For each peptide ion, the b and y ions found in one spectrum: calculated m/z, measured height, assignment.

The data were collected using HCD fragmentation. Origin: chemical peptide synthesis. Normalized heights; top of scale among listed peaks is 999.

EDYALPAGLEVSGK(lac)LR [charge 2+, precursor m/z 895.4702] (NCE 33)
175.119 | 53 [y1] / 245.077 | 74 [b2] / 288.203 | 10 [y2] / 408.140 | 133 [b3] / 479.177 | 101 [b4] / 488.319 | 4 [y3] /
545.341 | 20 [y4] / 592.261 | 21 [b5] / 599.843 | 62 [y11^2+] / 632.373 | 45 [y5] / 656.385 | 11 [y12^2+] / 731.441 | 61 [y6] /
817.373 | 3 [b8] / 860.484 | 71 [y7] / 973.568 | 26 [y8] / 1030.589 | 95 [y9] / 1101.626 | 59 [y10] / 1198.679 | 999 [y11] /
1311.763 | 56 [y12] / 1382.800 | 18 [y13]

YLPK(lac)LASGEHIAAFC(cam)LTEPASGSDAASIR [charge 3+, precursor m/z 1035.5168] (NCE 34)
175.119 | 317 [y1] / 277.155 | 73 [b2] / 288.203 | 86 [y2] / 375.235 | 42 [y3] / 516.259 | 80 [y11^2+] / 517.309 | 251 [y5] /
719.368 | 38 [y7] / 776.390 | 209 [y8] / 863.422 | 202 [y9] / 934.459 | 131 [y10] / 1031.512 | 999 [y11] / 1160.554 | 179 [y12] /
1261.602 | 165 [y13] / 1374.686 | 111 [y14] / 1423.758 | 71 [b13]

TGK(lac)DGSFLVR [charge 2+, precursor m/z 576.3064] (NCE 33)
159.076 | 126 [b2] / 175.119 | 999 [y1] / 274.187 | 82 [y2] / 359.193 | 97 [b3] / 387.271 | 78 [y3] / 534.340 | 119 [y4] /
678.393 | 325 [y6] / 793.420 | 567 [y7] / 993.536 | 80 [y8] / 1050.558 | 74 [y9]

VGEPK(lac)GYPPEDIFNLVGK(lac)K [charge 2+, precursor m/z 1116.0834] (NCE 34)
147.113 | 118 [y1] / 286.140 | 57 [b3] / 347.229 | 70 [y2] / 383.193 | 42 [b4] / 404.250 | 221 [y3] / 503.319 | 113 [y4] /
583.309 | 45 [b5] / 616.403 | 46 [y5] / 640.330 | 38 [b6] / 666.364 | 37 [y11^2+] / 714.890 | 113 [y12^2+] / 730.446 | 85 [y6] /
803.393 | 194 [b7] / 877.514 | 103 [y7] / 973.517 | 45 [y16^2+] / 990.598 | 96 [y8] / 1331.721 | 144 [y11] / 1428.773 | 999 [y12] /
1591.837 | 43 [y13] / 1648.858 | 64 [y14]

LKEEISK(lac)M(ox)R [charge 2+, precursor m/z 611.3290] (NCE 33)
175.119 | 80 [y1] / 242.186 | 276 [b2] / 305.155 | 5 [y4^2+] / 322.154 | 38 [y2] / 361.697 | 12 [y5^2+] / 371.229 | 192 [b3] /
500.271 | 88 [b4] / 522.270 | 47 [y3] / 554.787 | 402 [y8^2+] / 609.302 | 326 [y4] / 613.356 | 35 [b5] / 700.388 | 7 [b6] /
722.387 | 221 [y5] / 851.429 | 354 [y6] / 900.504 | 5 [b7] / 980.472 | 999 [y7] / 1047.539 | 4 [b8] / 1108.567 | 32 [y8]

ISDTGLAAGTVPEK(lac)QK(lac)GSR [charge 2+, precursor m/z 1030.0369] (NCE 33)
175.119 | 70 [y1] / 201.123 | 27 [b2] / 316.150 | 26 [b3] / 319.172 | 53 [y3] / 417.198 | 14 [b4] / 474.219 | 127 [b5] /
519.289 | 69 [y4] / 587.304 | 38 [b6] / 647.347 | 36 [y5] / 658.341 | 40 [b7] / 729.378 | 27 [b8] / 847.463 | 81 [y6] /
976.506 | 19 [y7] / 1073.559 | 999 [y8] / 1172.627 | 185 [y9] / 1273.675 | 147 [y10] / 1330.696 | 569 [y11] / 1401.733 | 385 [y12] /
1472.770 | 304 [y13] / 1585.854 | 28 [y14] / 1642.876 | 35 [y15]

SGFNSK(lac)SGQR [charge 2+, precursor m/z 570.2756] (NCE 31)
145.061 | 203 [b2] / 175.119 | 294 [y1] / 292.129 | 322 [b3] / 303.178 | 92 [y2] / 324.177 | 28 [y5^2+] / 360.199 | 431 [y3] /
367.693 | 61 [y6^2+] / 390.680 | 4 [b7^2+] / 406.172 | 148 [b4] / 424.715 | 102 [y7^2+] / 447.231 | 999 [y4] / 483.220 | 4 [b9^2+] /
493.204 | 95 [b5] / 498.249 | 111 [y8^2+] / 526.760 | 16 [y9^2+] / 647.347 | 563 [y5] / 693.320 | 34 [b6] / 734.379 | 941 [y6] /
780.352 | 11 [b7] / 837.374 | 5 [b8] / 848.422 | 976 [y7] / 965.432 | 4 [b9] / 995.490 | 73 [y8] / 1052.512 | 23 [y9]

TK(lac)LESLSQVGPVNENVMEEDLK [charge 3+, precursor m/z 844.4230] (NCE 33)
147.113 | 999 [y1] / 260.197 | 473 [y2] / 302.171 | 692 [b2] / 415.255 | 493 [b3] / 631.330 | 485 [b5] / 708.837 | 490 [y12^2+] /
764.349 | 754 [y6] / 977.461 | 354 [y8] / 1106.503 | 523 [y9] / 1220.546 | 926 [y10] / 1416.667 | 506 [y12] / 1473.689 | 628 [y13]

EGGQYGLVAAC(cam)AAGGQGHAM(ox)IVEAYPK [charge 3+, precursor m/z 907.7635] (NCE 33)
147.113 | 146 [y1] / 187.071 | 55 [b2] / 244.093 | 39 [b3] / 244.166 | 999 [y2] / 372.151 | 125 [b4] / 407.229 | 209 [y3] /
478.266 | 118 [y4] / 535.215 | 66 [b5] / 592.236 | 42 [b6] / 607.309 | 136 [y5] / 705.320 | 86 [b7] / 706.377 | 70 [y6] /
737.361 | 41 [y14^2+] / 772.880 | 77 [y15^2+] / 804.389 | 59 [b8] / 808.398 | 46 [y16^2+] / 819.461 | 27 [y7] / 875.426 | 49 [b9] /
966.496 | 34 [y8] / 1037.534 | 69 [y9] / 1174.593 | 54 [y10] / 1231.614 | 91 [y11] / 1288.089 | 32 [b26^2+] / 1473.715 | 94 [y14] /
1544.753 | 66 [y15] / 1615.790 | 43 [y16]

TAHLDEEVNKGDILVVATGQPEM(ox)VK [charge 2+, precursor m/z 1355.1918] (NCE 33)
147.113 | 91 [y1] / 310.151 | 713 [b3] / 393.217 | 222 [y3] / 423.235 | 312 [b4] / 538.262 | 399 [b5] / 619.312 | 999 [y5] /
667.305 | 260 [b6] / 796.347 | 685 [b7] / 804.392 | 192 [y7] / 895.416 | 405 [b8] / 905.440 | 248 [y8] / 976.477 | 321 [y9] /
1009.458 | 120 [b9] / 1075.545 | 256 [y10] / 1137.553 | 240 [b10] / 1194.575 | 135 [b11] / 1309.602 | 189 [b12] / 1422.686 | 101 [b13] /
1572.830 | 106 [y15] / 1634.838 | 174 [b15] / 1733.907 | 168 [b16]

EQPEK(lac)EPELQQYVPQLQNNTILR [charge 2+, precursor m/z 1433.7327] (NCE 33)
175.119 | 47 [y1] / 258.108 | 45 [b2] / 288.203 | 20 [y2] / 355.161 | 16 [b3] / 616.378 | 19 [y5] / 684.320 | 35 [b5] /
730.421 | 64 [y6] / 813.362 | 43 [b6] / 858.479 | 50 [y7] / 971.563 | 56 [y8] / 1099.622 | 19 [y9] / 1152.542 | 22 [b9] /
1196.675 | 999 [y10] / 1295.743 | 136 [y11] / 1305.182 | 27 [y21^2+] / 1458.806 | 105 [y12] / 1586.865 | 81 [y13] / 1714.923 | 65 [y14] /
1828.008 | 17 [y15]

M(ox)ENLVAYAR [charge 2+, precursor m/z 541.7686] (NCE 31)
175.119 | 909 [y1] / 246.156 | 282 [y2] / 277.085 | 541 [b2] / 290.166 | 9 [y5^2+] / 391.128 | 447 [b3] / 409.219 | 325 [y3] /
468.251 | 74 [y8^2+] / 480.257 | 999 [y4] / 504.212 | 247 [b4] / 579.325 | 920 [y5] / 674.318 | 193 [b6] / 806.452 | 713 [y7] /
908.418 | 27 [b8] / 935.495 | 202 [y8]